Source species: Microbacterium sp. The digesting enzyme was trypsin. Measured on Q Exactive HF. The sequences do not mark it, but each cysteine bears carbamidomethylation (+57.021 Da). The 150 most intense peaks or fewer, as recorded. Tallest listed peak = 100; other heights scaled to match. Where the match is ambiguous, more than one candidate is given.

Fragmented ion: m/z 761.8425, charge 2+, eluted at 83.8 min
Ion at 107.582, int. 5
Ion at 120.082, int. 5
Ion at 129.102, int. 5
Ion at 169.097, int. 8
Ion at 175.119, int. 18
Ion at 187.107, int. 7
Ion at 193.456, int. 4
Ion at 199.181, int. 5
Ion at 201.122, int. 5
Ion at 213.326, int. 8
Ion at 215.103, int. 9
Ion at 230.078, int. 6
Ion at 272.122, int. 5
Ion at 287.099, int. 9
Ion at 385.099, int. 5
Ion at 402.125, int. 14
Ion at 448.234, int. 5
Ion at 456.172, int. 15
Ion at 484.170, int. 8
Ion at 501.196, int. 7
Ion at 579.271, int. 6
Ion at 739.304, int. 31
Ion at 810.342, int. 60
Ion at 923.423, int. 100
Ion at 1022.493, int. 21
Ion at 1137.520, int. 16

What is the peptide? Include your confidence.
VDGNDVLACMAAMR
Reliability: near certain

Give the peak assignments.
{"175.119": "y(1)", "448.234": "y(4)", "579.271": "y(5)", "739.304": "y(6)", "810.342": "y(7)", "923.423": "y(8)", "1022.493": "y(9)", "1137.520": "y(10)", "215.103": "b(2)", "272.122": "b(3)", "501.196": "b(5)", "484.170": "b(5)-NH3", "187.107": "a(2)", "230.078": "int(ND)", "287.099": "int(DGN)", "402.125": "int(DGND)"}

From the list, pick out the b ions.
b2, b3 and b5.

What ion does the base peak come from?
m/z 923.423 is assigned as y(8), that is, the last 8 residues (LACMAAMR), charge 1+.

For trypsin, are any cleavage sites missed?
It has none.

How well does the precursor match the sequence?
Theory gives m/z 761.8442; the error is then -2.2 ppm.